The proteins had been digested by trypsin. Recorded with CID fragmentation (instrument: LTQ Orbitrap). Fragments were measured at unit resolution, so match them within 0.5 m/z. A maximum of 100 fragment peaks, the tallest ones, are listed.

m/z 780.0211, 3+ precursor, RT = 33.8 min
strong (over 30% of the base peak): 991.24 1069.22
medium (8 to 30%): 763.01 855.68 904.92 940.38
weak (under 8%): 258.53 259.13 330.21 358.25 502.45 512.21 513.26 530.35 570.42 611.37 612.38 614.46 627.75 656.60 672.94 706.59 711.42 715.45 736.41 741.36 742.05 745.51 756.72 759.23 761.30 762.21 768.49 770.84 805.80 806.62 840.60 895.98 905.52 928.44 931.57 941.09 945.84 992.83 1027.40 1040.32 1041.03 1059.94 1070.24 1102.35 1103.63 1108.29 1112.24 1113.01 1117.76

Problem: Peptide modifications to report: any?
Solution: Yes, this peptide has carbamidomethylation on C16.

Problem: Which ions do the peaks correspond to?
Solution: 627.75 [y11(2+)] | 741.36 [y14(2+)] | 805.80 [y15(2+)] | 855.68 [y16(2+)] | 904.92 [y17(2+)] | 940.38 [y18(2+)] | 991.24 [y19(2+)] | 1040.32 [y20(2+)] | 1069.22 [y21(2+)] | 358.25 [b4] | 330.21 [a4]

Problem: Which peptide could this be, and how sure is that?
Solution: NSGVTAVVEAVGDHGC[Carbamidomethyl]EYMTGGK, 0.99

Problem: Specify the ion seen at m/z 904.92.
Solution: m/z 904.92 is assigned as y17(2+), that is, the last 17 residues (VVEAVGDHGCEYMTGGK), charge 2+.

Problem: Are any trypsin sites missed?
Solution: Count: 0.